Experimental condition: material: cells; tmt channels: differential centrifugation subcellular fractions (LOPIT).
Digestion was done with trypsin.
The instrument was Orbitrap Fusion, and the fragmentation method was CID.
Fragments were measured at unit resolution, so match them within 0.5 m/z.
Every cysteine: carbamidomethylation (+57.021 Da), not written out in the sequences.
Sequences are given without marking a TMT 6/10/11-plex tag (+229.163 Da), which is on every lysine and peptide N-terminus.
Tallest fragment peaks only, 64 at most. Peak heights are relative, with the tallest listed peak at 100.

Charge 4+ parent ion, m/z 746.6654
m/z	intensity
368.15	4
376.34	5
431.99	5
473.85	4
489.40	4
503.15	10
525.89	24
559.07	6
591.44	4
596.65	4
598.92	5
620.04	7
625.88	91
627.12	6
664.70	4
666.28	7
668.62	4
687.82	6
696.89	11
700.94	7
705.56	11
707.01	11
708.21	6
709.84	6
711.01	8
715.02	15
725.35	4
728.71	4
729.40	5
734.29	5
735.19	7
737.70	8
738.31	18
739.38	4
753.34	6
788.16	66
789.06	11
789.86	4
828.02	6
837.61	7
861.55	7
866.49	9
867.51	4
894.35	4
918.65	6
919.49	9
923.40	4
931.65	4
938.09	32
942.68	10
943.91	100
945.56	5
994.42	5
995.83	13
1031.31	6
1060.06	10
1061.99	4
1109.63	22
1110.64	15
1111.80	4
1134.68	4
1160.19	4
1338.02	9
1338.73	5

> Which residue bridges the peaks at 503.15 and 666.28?
It works out to 163.13, which fits tyrosine (Y) (residue mass 163.06).

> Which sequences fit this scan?
SGEYSLGADSNVPKEEEKK (0.99)

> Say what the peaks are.
y1 376.34; y7^2 788.16; y10^2 938.09; y10^3 625.88; y11^2 995.83; y12^2 1031.31; y13^2 1060.06; y13^3 707.01; b3 503.15; b4 666.28; b5 753.34; b6 866.49; b7 923.40; b8 994.42; b9 1109.63; b10^2 598.92; b12^2 705.56; b6 13C 867.51; b9 13C 1110.64

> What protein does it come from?
Nucleolar GTP-binding protein 2 (PAPYR_4925, A0ABQ8UL22), residues 189 to 207.

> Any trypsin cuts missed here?
2, namely after K14 and K18.

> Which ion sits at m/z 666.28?
Ion: b4. m/z: 666.28. Corresponds to the first 4 residues (SGEY), charge 1+.